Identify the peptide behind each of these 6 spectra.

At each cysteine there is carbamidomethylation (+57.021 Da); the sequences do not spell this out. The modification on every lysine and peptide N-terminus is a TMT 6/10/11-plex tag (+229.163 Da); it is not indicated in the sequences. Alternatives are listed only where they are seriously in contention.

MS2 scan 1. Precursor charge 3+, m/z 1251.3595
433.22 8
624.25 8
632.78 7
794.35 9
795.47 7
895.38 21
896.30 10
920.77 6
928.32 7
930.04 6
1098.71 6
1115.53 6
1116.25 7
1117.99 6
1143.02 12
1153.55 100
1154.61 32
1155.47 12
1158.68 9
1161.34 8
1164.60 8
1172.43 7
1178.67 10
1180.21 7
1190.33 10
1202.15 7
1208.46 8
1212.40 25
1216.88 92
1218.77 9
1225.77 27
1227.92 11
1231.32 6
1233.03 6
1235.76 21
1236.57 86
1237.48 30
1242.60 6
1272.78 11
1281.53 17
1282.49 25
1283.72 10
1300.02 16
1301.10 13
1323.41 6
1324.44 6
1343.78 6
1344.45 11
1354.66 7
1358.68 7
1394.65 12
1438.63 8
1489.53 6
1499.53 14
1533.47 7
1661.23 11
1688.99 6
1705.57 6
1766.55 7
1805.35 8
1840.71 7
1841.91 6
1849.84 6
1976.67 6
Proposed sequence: VPVVGITPSQMVANAFCSAAQLQPQPATLLGK - 90%
Precursor mass error: -0.1 ppm
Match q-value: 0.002
Precursor neutral mass: 3751.057 Da
Annotated peaks:
mz,ion
433.22,y2+
928.32,y7+
1153.55,y9+
1281.53,y10+
1394.65,y11+
1272.78,y22++
624.25,b4+
794.35,b6+
895.38,b7+
1840.71,b16+
920.77,b16++
1115.53,b20++
1236.57,b22++
1300.02,b23++
1688.99,b31++
896.30,b7+ iso1
1154.61,y9+ iso1
1841.91,b16+ iso1

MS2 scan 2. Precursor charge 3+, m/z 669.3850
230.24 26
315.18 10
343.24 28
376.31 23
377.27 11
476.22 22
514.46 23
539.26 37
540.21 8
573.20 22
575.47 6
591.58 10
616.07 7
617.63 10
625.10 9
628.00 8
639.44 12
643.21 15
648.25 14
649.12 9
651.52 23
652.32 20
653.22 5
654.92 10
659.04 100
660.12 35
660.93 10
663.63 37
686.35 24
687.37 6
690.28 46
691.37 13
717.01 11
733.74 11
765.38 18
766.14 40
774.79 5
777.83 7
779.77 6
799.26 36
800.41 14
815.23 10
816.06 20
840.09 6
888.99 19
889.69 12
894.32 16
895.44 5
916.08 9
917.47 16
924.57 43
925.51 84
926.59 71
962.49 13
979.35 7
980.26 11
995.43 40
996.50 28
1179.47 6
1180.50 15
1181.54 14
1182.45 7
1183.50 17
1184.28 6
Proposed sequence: FVVDCEFFKK - 98%
Precursor mass error: +0.8 ppm
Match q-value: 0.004
Precursor neutral mass: 2005.133 Da
Annotated peaks:
mz,ion
376.31,y1+
514.46,y4++
659.04,y6++
766.14,y8++
476.22,b2+
575.47,b3+
690.28,b4+
979.35,b6+
816.06,b9++
663.63,p-H2O+++
691.37,b4+ iso1

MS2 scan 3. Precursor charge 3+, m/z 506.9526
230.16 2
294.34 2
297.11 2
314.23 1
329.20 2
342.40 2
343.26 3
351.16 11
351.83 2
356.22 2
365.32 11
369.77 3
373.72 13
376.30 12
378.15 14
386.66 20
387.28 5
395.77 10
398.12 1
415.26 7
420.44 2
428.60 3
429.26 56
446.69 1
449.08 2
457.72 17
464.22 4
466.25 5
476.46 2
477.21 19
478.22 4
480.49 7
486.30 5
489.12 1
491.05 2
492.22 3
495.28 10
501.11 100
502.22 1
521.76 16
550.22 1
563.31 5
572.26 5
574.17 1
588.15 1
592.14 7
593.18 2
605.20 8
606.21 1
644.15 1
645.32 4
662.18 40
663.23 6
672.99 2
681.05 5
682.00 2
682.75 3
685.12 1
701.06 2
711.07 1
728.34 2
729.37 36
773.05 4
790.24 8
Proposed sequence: FNTHQGQTK - 99%
Precursor mass error: +0.2 ppm
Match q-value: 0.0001
Precursor neutral mass: 1517.836 Da
Annotated peaks:
mz,ion
376.30,y1+
477.21,y2+
605.20,y3+
662.18,y4+
790.24,y5+
395.77,y5++
464.22,y6++
592.14,b3+
729.37,b4+
365.32,b4++
429.26,b5++
457.72,b6++
521.76,b7++
386.66,y5-H2O++
501.11,p-H2O+++
478.22,y2+ iso1
593.18,b3+ iso1
606.21,y3+ iso1
663.23,y4+ iso1

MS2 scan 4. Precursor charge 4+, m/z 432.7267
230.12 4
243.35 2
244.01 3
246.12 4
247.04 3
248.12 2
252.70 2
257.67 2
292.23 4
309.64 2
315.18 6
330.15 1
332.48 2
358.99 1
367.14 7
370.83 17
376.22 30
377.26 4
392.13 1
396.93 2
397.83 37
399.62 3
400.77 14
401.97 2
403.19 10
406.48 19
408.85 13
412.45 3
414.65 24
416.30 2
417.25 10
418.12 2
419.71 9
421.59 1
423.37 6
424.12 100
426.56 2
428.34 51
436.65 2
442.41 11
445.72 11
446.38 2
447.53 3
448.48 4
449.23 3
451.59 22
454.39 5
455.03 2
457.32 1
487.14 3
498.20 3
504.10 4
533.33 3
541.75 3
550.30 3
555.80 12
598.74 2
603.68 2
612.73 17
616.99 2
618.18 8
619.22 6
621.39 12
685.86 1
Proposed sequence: HFDQHTDNQK - 99%
Precursor mass error: -0.9 ppm
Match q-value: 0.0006
Precursor neutral mass: 1726.878 Da
Annotated peaks:
mz,ion
376.22,y1+
618.18,y3+
550.30,y7++
498.20,b6++
555.80,b7++
612.73,b8++
451.59,b9+++
408.85,y5-H2O++ or b8+++
428.34,p-H2O++++
377.26,y1+ iso1

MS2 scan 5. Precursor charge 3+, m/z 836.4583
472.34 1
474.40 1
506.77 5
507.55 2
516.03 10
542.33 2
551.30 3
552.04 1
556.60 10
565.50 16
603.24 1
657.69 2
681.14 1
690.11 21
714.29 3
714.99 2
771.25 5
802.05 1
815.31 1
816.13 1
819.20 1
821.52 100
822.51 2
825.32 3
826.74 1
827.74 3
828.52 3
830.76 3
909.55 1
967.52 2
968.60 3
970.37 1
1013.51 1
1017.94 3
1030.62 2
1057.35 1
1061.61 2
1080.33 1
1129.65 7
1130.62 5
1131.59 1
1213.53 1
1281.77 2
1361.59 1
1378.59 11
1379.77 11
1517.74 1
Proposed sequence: RLFPTVSVPSNLNYSEWLR - 99%
Precursor mass error: -0.2 ppm
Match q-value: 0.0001
Precursor neutral mass: 2506.353 Da
Annotated peaks:
mz,ion
967.52,y7+
1378.59,y11+
516.03,b7++
1129.65,b8+
565.50,b8++
714.29,b11++
771.25,b12++
1017.94,b16++
556.60,b8-H2O++
690.11,y11++ or y5+
830.76,p-H2O+++
1130.62,b8+ iso1
1379.77,y11+ iso1

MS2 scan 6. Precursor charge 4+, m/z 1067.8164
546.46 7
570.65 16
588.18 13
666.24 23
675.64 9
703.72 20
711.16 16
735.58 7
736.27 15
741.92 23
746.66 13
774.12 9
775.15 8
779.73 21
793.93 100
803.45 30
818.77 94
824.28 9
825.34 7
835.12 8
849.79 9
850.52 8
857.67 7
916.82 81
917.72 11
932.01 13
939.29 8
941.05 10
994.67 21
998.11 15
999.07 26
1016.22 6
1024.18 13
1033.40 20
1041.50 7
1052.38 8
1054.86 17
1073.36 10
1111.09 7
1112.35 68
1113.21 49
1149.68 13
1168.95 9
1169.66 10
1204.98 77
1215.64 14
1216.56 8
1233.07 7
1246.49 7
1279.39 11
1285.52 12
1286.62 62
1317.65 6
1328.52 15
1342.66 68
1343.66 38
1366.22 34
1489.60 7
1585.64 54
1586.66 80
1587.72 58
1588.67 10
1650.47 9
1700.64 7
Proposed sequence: LSSGPSGRPAPLAAGSPVYLDLAYLPGGGAGHLDQNFFLR - 90%
Precursor mass error: -0.4 ppm
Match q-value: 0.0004
Precursor neutral mass: 4267.236 Da
Annotated peaks:
mz,ion
824.28,y6+
939.29,y7+
1052.38,y8+
1246.49,y10+
1317.65,y11+
1585.64,y15+
570.65,b10++
675.64,b12++
711.16,b13++
746.66,b14++
818.77,b16++
916.82,b18++
998.11,b19++
1054.86,b20++
1112.35,b21++
1168.95,b22++
1285.52,b24++
1342.66,b25++
546.46,a4+

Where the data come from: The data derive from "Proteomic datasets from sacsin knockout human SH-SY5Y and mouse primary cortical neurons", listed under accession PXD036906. The sample was sourced from Mus musculus. The enzyme used for digestion was trypsin. Fragmentation used: CID. The fragment scans are low resolution (about ±0.5 m/z).